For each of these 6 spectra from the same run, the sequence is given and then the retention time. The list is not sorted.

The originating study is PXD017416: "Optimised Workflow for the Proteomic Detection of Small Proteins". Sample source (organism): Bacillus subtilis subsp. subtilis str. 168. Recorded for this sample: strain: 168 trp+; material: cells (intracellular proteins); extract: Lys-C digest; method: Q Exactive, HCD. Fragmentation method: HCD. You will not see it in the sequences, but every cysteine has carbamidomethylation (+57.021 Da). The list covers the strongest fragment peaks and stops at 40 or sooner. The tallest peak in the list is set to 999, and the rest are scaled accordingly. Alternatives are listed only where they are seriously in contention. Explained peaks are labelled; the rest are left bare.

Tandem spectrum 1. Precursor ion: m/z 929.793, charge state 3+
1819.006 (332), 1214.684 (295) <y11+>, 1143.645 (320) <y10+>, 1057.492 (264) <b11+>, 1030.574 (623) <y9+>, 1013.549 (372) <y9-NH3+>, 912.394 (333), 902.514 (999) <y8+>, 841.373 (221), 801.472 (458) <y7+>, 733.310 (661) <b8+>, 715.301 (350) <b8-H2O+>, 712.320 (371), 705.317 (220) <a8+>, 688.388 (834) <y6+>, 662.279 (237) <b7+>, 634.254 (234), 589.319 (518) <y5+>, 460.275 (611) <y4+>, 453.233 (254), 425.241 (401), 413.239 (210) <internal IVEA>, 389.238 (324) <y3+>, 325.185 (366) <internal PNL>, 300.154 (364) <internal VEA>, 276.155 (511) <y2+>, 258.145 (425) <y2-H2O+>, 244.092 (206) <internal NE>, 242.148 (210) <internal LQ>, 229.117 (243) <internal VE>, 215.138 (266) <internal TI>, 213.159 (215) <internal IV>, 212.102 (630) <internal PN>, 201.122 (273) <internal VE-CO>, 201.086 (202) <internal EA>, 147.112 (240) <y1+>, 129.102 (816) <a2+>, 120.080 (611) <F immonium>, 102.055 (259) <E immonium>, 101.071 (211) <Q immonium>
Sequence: VGDEGGFAPNLGSNEEALQTIVEAIEK
Match confidence: 99%
Not ruled out: -
RT (min): 150.0

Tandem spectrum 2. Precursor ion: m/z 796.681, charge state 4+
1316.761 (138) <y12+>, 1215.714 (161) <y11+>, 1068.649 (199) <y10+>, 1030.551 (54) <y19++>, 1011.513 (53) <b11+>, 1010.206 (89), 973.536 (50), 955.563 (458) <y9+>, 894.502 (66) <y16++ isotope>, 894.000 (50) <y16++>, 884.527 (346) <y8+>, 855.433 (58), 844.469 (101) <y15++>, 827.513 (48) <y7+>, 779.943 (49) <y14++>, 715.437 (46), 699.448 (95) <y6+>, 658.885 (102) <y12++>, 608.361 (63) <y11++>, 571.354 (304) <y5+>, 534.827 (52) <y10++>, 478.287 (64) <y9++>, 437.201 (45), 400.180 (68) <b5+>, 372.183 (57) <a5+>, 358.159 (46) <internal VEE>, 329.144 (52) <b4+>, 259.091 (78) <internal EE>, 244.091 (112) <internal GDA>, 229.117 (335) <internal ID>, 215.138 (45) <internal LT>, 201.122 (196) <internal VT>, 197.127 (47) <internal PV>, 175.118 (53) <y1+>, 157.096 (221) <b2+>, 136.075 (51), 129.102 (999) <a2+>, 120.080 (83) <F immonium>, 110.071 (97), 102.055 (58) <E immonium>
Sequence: GVGDAVQNAKAIDSAVEELTFIAGQKPVVTR
Match confidence: 99%
Not ruled out: -
RT (min): 143.6

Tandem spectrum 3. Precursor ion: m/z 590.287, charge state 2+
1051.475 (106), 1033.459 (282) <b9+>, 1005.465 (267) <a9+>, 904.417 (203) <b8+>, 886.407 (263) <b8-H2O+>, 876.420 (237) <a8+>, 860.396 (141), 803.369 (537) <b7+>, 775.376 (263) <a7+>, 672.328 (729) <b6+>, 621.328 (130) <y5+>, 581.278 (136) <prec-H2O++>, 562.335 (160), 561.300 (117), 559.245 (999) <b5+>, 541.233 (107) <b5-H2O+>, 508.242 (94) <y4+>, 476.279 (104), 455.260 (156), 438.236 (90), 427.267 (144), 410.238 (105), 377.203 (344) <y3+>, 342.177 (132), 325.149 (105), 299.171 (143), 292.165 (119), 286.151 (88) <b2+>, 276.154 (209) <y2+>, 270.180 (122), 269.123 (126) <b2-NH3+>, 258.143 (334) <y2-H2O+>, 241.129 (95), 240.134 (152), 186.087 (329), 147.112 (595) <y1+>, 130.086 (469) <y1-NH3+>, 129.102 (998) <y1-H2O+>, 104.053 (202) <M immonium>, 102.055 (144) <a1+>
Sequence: ERSADLMTEK
Match confidence: 99%
Not ruled out: -
RT (min): 29.8

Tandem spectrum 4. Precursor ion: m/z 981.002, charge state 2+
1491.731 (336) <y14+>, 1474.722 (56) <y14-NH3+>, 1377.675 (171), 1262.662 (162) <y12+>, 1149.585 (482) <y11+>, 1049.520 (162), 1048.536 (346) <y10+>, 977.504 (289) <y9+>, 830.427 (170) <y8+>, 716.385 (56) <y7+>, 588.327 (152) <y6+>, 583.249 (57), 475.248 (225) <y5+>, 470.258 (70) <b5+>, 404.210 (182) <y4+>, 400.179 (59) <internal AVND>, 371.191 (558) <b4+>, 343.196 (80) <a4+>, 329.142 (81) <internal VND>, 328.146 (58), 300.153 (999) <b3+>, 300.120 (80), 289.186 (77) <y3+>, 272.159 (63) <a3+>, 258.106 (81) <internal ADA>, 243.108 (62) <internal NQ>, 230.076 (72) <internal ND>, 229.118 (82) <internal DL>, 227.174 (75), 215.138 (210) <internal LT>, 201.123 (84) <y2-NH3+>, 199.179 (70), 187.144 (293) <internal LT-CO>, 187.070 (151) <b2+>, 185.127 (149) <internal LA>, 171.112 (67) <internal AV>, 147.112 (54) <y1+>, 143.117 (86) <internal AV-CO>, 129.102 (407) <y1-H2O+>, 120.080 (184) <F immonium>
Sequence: ADLAVNDLTAFNQLADAAK
Match confidence: 99%
Not ruled out: -
RT (min): 130.9

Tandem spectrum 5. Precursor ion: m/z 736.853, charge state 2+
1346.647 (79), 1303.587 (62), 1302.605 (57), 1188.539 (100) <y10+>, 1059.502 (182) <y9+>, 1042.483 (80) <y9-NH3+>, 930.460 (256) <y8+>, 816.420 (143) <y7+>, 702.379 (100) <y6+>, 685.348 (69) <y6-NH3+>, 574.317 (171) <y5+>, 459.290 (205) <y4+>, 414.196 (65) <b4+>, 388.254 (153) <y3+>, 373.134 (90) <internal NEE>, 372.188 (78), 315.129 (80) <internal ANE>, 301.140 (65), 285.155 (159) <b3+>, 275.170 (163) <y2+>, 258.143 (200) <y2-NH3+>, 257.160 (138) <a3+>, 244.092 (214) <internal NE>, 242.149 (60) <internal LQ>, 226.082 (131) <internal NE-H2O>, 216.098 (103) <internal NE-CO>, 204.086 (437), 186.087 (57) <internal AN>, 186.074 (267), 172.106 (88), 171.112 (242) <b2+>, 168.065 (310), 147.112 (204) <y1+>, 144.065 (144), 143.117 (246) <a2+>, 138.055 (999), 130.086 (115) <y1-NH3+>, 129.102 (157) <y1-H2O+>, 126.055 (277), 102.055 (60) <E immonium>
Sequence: VANEENNQDALQK
Match confidence: 99%
Not ruled out: -
RT (min): 26.3

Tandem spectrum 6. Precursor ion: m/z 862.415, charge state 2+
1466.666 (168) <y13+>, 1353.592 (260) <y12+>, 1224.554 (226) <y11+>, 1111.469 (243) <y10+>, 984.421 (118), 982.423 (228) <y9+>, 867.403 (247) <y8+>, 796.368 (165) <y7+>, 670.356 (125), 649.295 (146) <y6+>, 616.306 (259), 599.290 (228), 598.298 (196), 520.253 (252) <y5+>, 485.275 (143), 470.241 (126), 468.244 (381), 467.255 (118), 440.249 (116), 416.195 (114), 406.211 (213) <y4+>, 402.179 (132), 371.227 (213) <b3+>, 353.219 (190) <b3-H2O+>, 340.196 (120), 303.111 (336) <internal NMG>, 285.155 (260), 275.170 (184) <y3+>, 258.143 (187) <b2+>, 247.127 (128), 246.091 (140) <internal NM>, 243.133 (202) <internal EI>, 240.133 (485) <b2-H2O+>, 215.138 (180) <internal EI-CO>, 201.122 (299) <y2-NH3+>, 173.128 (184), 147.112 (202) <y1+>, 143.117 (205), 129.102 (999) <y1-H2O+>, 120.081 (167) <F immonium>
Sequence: KEIELEDAFENMGAK
Match confidence: 95%
Not ruled out: -
RT (min): 99.2